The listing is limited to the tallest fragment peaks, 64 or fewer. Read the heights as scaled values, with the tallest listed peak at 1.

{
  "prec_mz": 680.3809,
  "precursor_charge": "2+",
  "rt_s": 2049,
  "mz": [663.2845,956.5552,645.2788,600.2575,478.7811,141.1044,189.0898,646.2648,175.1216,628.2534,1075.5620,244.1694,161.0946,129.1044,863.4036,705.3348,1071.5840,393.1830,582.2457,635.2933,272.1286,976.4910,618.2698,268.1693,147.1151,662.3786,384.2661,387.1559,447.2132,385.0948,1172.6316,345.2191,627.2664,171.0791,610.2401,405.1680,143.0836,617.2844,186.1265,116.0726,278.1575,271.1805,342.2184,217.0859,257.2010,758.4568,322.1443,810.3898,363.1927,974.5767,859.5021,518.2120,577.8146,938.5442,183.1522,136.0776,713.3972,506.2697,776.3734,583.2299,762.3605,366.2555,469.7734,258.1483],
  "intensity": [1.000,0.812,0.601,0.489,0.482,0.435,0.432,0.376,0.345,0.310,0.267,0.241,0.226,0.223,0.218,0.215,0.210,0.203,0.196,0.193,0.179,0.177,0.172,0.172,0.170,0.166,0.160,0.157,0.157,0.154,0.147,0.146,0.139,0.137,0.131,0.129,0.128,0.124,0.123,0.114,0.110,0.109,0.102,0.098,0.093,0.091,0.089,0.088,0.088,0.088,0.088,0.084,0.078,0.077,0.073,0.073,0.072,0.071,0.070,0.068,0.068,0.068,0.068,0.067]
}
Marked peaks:
y1 +K: 147.12
y2 +M: 278.16
y3 +D: 393.18
y7: 705.33
y8 +A: 776.37
y9 +S: 863.40
y10 +I: 976.49
y11 +V: 1075.56
b1 +(cam)-K: 186.13
b3 +VV: 384.27
y1-H2O: 129.10
b2-NH3: 268.17
b3-H2O: 366.26
a2: 257.20
Top candidate: (cam)-KVVISAPASGDMK [favoured]
Precursor neutral mass: 1358.747 Da

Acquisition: Sample details: material: bacterial cells; medium: meat simulation medium; time: exponential growth phase. Protease for the digest: trypsin. Fragment spectra were generated by HCD and measured on Q Exactive HF-X.